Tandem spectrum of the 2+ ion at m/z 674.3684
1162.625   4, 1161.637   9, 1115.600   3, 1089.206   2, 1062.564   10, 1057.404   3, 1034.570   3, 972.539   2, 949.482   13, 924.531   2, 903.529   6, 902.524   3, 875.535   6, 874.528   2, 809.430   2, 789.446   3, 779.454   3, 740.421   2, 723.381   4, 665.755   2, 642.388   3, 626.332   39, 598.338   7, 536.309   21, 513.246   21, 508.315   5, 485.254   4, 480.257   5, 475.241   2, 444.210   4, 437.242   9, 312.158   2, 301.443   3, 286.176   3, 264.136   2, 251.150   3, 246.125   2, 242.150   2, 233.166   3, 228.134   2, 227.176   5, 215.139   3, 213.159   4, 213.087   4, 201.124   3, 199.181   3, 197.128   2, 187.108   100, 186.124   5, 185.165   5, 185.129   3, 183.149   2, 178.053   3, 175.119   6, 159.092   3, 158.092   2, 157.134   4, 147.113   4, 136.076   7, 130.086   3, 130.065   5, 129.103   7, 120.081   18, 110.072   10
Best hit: DFLHLPPEIVPA
Estimated confidence: high
Other candidates: none in contention
PTMs: none
Protein match: Ribosomal protein S10 (rps10, Q7T1J9)
Taxon: Danio rerio
Observed mass: 1346.722 Da
Explained peaks: 187.108 = y2 | 286.176 = y3 | 972.539 = y9 | 513.246 = b4 | 626.332 = b5 | 723.381 = b6 | 949.482 = b8 | 475.241 = b8 2+ | 1062.564 = b9 | 1161.637 = b10 | 485.254 = a4 | 598.338 = a5 | 1034.570 = a9 | 185.165 = int(IV-CO) | 197.128 = int(VP) | 213.159 = int(IV) | 251.150 = int(LH) | 437.242 = int(LPPE) | 536.309 = int(PPEIV) | 110.072 = immonium H | 120.081 = immonium F

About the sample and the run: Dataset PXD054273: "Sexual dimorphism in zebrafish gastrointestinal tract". The origin of the sample is Danio rerio. The peptides result from digestion with trypsin. Spectra from Q Exactive HF, fragmentation method HCD.